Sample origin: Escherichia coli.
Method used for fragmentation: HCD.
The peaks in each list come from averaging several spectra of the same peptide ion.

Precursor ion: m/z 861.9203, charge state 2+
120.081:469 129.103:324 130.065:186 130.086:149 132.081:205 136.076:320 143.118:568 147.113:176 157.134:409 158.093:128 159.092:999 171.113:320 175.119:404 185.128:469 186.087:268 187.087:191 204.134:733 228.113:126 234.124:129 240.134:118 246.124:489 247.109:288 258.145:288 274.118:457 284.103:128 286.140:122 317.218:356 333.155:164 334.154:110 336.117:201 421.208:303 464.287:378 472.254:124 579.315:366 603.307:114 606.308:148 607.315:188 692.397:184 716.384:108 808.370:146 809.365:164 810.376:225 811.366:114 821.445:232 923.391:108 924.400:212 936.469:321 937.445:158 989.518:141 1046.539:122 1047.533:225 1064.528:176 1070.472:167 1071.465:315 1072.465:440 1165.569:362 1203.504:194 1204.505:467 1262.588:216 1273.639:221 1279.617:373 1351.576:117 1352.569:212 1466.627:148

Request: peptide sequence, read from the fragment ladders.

Precursor m/z 861.9203, charge 2+, neutral mass 1721.826 Da.

y series, read from the C-terminus, beginning at water plus a proton (19.018):
y1 147.113: +128.095 = K
y2 204.134: +57.021 = G
y3 317.218: +113.084 = L/I
y4 464.287: +147.069 = F
y5 579.315: +115.028 = D
y6 692.397: +113.082 = L/I
y7 821.445: +129.048 = E
y8 936.469: +115.024 = D
y9 1064.528: +128.059 = Q
y10 1165.569: +101.041 = T
y11 1279.617: +114.048 = N
Taking the last y ion from MH+ leaves 443.22 = a gap, left open

Reading from the N-terminal end, the b series starts at a proton (1.007):
b2 171.113: +170.106 = perhaps A + V, or G + L/I (order unknown)
b3 258.145: +87.032 = S

Between the cleavages of b 258.145 and y 1279.617, by the precursor mass: 186.08 = W

The steps fix <gap 170.106>SWNTQDELDFLGK, where a mass stands for residues that they leave open. L stands for leucine or isoleucine, which have the same mass.

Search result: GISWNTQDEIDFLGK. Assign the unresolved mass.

Gap 170.106 -> GI (170.106)
Peptide mass: 1721.826 Da (calculated).

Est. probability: 99%
Peak annotations:
- y1, 147.113
- y2, 204.134
- y3, 317.218
- y4, 464.287
- y5, 579.315
- y6, 692.397
- y7, 821.445
- y8, 936.469
- y9, 1064.528
- y10, 1165.569
- y11, 1279.617
- b2, 171.113
- b3, 258.145
- y1-H2O, 129.103
- y1-NH3, 130.086
- y11-NH3, 1262.588
- b3-H2O, 240.134
- a2, 143.118
- internal-SW-CO, 246.124
- internal-SW, 274.118
- Imm-F, 120.081
- Imm-W, 159.092